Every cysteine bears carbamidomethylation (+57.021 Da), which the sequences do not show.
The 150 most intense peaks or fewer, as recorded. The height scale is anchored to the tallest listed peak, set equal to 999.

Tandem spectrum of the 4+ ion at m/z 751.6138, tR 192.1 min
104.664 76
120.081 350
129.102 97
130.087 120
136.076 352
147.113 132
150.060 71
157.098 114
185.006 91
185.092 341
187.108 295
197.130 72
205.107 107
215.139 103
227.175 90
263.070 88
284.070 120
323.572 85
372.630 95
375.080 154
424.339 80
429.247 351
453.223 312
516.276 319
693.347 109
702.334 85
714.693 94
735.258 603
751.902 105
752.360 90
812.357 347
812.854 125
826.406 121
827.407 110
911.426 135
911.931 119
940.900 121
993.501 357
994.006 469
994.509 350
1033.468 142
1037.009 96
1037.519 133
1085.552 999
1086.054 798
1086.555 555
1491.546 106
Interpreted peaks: y1 at 147.113, y4 at 429.247, y5 at 516.276, y7 at 826.406, y17 2+ at 993.501, y18 2+ at 1037.009, y19 2+ at 1085.552, b2 at 263.070, b7 at 735.258, y1-H2O at 129.102, y1-NH3 at 130.087, internal-PS-CO at 157.098, internal-PS at 185.092, internal-VP at 197.130, internal-TI at 215.139, immonium F at 120.081, immonium Y at 136.076, y7 13C at 827.407, y17 2+ 13C at 994.006, y17 2+ 13C2 at 994.509, y18 2+ 13C at 1037.519, y19 2+ 13C at 1086.054, y19 2+ 13C2 at 1086.555
Interpretation: M[+15.9949]DATANDVPSPYEVRGFPTIYFSPANK
Reliability: 90%
Lower-ranked matches: none close
Chemical formula: C135H199N33O43S
Precursor mass error: +4.7 ppm
Bond coverage: 9 of 26
Organism: Homo sapiens
Measured neutral mass: 3002.426 Da

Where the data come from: Sample source (organism): Homo sapiens. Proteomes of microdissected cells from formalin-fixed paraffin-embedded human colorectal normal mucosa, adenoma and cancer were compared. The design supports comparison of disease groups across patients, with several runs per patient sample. The proteins underwent trypsin digestion. Precursors were fragmented using HCD.